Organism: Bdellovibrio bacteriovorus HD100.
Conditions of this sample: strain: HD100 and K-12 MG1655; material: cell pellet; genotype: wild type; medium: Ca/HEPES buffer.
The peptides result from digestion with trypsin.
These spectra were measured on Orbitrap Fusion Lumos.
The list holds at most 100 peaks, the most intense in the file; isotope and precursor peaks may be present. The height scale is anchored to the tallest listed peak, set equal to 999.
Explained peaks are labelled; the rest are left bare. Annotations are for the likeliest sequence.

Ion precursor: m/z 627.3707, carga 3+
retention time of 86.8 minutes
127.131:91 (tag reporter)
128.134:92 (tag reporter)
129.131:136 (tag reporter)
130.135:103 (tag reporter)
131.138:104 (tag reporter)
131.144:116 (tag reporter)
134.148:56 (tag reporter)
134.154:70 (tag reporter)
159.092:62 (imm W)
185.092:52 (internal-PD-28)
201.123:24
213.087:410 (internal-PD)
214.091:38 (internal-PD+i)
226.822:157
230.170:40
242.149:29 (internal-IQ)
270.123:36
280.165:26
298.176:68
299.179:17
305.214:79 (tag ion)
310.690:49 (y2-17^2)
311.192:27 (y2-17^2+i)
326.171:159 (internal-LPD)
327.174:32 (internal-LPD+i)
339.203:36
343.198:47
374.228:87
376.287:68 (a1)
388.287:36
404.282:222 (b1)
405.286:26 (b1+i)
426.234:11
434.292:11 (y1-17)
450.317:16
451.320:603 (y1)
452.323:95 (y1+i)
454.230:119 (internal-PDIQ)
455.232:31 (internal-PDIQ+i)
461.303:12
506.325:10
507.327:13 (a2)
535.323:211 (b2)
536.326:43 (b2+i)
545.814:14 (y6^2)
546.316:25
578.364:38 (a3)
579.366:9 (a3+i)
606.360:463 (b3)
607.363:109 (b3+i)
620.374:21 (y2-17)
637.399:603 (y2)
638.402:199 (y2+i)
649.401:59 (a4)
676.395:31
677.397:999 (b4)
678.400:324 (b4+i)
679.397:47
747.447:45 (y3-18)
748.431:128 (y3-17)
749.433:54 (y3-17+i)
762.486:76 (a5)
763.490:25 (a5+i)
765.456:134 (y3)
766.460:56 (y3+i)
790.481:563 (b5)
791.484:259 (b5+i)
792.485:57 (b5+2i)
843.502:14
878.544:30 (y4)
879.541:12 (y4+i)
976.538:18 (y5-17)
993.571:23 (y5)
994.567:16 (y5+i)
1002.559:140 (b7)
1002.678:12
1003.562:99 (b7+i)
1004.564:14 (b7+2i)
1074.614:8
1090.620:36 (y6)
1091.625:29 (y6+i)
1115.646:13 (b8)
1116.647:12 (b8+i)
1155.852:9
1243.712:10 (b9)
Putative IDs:
- [TMTpro]-VMAALPDIQWK[TMTpro]: 99%
Modified residues: a TMTpro tag on the N-terminus and a TMTpro tag on K11
Molecular formula: C75[13C]14H144N16[15N]4O21S
Precursor error: +0.8 ppm
Intensity explained: 91%
Bond coverage: 10 of 10
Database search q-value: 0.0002
Observed mass: 1879.090 Da